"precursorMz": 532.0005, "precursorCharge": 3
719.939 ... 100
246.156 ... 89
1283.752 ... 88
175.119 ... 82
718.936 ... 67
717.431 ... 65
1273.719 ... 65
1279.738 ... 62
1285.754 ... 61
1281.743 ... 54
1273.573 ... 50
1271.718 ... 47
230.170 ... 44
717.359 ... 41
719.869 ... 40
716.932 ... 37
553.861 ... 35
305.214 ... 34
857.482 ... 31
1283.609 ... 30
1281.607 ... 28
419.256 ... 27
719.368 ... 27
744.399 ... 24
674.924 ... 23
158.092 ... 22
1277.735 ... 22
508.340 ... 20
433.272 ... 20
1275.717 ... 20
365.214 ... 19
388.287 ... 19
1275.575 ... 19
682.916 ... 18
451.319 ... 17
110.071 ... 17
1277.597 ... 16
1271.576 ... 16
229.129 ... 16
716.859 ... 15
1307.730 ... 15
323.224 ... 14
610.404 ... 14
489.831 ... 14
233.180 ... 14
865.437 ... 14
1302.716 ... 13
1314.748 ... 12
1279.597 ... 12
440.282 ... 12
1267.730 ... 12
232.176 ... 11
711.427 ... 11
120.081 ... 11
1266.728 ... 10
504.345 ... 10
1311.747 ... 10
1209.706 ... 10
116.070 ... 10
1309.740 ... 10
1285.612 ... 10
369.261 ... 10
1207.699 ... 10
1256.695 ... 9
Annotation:
175.119,y1 +R
246.156,y2 +A
744.399,y7
857.482,y8 +L
369.261,b1^2 +(+304.21)-K(+304.21)
489.831,b4^2 +LGA
553.861,b5^2 +Q
610.404,b6^2 +L
674.924,b7^2 +E
158.092,y1-17
229.129,y2-17
305.214,tag ion
Top hit: (+304.21)-K(+304.21)LGAQLEAR
Estimated probability: 0.99
Competing matches: none found
Precursor mass error: -3.9 ppm
Matched intensity: 22%
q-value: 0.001

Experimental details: Taxonomy: Homo sapiens. Peptides were produced with trypsin as the protease. Mass spectrometer: Orbitrap Exploris 480. Fragmentation method: HCD.